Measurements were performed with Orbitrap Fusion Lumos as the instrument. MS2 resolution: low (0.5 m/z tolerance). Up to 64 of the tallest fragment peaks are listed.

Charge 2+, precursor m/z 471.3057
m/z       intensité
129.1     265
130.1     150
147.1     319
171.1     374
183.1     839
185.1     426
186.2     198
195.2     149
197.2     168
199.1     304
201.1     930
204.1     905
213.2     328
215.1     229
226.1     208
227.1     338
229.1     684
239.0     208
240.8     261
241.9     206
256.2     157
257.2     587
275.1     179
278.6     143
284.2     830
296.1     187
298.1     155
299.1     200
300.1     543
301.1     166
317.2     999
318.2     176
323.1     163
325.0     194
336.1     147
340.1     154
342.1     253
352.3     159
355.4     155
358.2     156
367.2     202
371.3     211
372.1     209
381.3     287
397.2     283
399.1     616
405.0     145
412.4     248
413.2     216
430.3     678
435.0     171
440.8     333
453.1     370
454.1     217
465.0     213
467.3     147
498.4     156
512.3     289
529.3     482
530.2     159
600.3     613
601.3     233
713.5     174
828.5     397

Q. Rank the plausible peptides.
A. LVEK[Acetyl]IVAK - firm, 98%

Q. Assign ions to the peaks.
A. 147.1 [y1], 317.2 [y3], 430.3 [y4], 600.3 [y5], 828.5 [y7], 213.2 [b2], 342.1 [b3], 512.3 [b4], 129.1 [y1-H2O], 299.1 [y3-H2O], 195.2 [b2-H2O], 185.1 [a2], 601.3 [y5 13C]

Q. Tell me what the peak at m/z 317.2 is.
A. The peak at m/z 317.2 is assigned to y3, which represents the last 3 residues (VAK), charge 1+.

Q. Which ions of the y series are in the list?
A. y1, y3, y4, y5 and y7.